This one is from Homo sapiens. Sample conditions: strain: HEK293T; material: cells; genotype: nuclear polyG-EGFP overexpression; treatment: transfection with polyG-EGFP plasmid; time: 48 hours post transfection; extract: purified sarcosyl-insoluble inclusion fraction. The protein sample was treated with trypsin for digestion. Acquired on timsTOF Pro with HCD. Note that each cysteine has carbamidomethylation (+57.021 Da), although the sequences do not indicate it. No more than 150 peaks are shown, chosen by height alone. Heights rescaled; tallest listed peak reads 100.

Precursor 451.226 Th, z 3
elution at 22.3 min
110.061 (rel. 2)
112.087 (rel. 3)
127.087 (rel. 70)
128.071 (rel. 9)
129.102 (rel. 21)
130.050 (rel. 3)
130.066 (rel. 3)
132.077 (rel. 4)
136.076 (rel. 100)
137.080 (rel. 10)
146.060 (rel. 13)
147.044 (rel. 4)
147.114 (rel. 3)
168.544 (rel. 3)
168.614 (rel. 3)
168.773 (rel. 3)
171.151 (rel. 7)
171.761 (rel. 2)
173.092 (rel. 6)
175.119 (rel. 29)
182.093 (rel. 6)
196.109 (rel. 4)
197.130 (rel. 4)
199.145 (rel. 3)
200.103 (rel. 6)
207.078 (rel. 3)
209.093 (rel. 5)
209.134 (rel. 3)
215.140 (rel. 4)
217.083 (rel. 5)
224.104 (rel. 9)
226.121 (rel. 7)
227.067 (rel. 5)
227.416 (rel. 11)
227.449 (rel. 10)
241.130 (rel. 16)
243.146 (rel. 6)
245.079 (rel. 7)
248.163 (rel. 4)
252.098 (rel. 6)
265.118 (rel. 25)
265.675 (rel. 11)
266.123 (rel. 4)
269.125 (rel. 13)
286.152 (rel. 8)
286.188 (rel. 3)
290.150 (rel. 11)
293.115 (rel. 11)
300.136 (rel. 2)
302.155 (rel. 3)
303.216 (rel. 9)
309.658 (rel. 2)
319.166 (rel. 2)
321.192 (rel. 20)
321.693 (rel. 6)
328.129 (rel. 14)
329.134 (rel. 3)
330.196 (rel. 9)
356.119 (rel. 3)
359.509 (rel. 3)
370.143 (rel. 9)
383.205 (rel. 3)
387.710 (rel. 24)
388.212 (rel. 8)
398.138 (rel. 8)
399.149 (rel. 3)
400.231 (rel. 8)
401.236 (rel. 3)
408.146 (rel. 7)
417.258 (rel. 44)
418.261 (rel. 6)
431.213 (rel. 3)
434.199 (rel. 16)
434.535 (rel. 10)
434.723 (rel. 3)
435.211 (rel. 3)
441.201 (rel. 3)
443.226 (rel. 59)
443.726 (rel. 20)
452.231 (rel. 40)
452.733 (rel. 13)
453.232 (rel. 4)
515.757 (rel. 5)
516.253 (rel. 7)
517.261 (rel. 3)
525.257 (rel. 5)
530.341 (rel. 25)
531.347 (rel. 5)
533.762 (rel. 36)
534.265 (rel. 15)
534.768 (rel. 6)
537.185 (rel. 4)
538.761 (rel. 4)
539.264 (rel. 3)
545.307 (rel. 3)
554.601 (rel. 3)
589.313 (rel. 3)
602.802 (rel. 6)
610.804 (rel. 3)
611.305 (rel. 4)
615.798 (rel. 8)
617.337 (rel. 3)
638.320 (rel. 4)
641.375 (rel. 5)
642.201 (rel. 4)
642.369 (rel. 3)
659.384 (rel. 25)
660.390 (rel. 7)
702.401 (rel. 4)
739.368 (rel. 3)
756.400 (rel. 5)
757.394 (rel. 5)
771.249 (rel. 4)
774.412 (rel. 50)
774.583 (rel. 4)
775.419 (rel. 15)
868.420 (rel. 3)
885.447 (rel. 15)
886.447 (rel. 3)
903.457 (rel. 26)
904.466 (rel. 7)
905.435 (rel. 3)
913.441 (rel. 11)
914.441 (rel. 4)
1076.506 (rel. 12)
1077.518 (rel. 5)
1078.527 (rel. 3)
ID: EDFVSDELRNK (prob. 85%); none of these (prob. 15%)
Cleavages seen: 6 of 10; Protein: Inactive C-alpha-formylglycine-generating enzyme 2 (SUMF2, Q8NBJ7); Location: 97-107; Observed mass: 1350.656 Da; Residues the ladder does not order: E1-D2, F3-S5, R9-N10
Peaks accounted for: 112.09 (imm R-NH3), 129.10 (y1-H2O), 147.11 (y1), 209.13 (y3²⁺), 217.08 (a2), 227.07 (b2-H2O), 243.15 (y2-H2O), 245.08 (b2), 265.68 (y4²⁺), 321.19 (y5-H2O²⁺), 321.69 (y5-H2O²⁺+i), 330.20 (y5²⁺), 387.71 (y6²⁺), 388.21 (y6²⁺+i), 400.23 (y3-NH3), 401.24 (y3-NH3+i), 417.26 (y3), 418.26 (y3+i), 530.34 (y4), 531.35 (y4+i), 602.80 (y10-H2O²⁺), 641.38 (y5-H2O), 659.38 (y5), 660.39 (y5+i), 756.40 (y6-H2O), 757.39 (y6-NH3), 774.41 (y6), 775.42 (y6+i)